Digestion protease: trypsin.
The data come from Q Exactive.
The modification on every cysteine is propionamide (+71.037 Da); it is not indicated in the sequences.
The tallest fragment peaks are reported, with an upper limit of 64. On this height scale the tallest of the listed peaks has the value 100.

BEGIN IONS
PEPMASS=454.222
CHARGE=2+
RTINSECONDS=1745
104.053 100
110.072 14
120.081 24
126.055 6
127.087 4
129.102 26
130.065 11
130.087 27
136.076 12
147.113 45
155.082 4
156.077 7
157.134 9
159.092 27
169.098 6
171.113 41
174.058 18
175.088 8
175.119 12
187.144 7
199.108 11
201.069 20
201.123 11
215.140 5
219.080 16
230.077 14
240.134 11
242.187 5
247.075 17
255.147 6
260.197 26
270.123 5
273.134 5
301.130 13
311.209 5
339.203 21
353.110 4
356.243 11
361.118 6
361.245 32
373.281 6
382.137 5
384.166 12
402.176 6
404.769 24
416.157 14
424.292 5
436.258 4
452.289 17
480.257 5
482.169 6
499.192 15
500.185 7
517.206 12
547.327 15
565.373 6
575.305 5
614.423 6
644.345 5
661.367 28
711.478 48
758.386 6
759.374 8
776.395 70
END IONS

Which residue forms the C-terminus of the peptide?
K = lysine.

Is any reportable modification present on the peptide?
No reportable modification.

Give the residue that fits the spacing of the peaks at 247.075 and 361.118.
Spacing 114.043 -> asparagine (N), residue mass 114.043.

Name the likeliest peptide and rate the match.
MDNWTLK
Posterior probability: 99%

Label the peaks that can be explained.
{"y1": 147.113, "y2": 260.197, "y3": 361.245, "y4": 547.327, "y5": 661.367, "y6": 776.395, "b2": 247.075, "b3": 361.118, "y1-H2O": 129.102, "y1-NH3": 130.087, "y2-H2O": 242.187, "y5-NH3": 644.345, "y6-H2O": 758.386, "y6-NH3": 759.374, "a2": 219.080, "TL-CO internal": 187.144, "TL internal": 215.140, "DN internal": 230.077, "NW-CO internal": 273.134, "NW internal": 301.130, "NWT-H2O internal": 384.166, "NWT internal": 402.176, "DNW internal": 416.157, "DNWT internal": 517.206, "Imm-M": 104.053, "Imm-W": 159.092}

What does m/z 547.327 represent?
m/z 547.327 represents y4, namely the last 4 residues (WTLK), charge 1+.

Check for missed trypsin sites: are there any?
Zero.

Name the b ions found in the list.
b2 and b3.

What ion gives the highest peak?
At m/z 104.053 the ion is Imm-M, which denotes the immonium ion of methionine.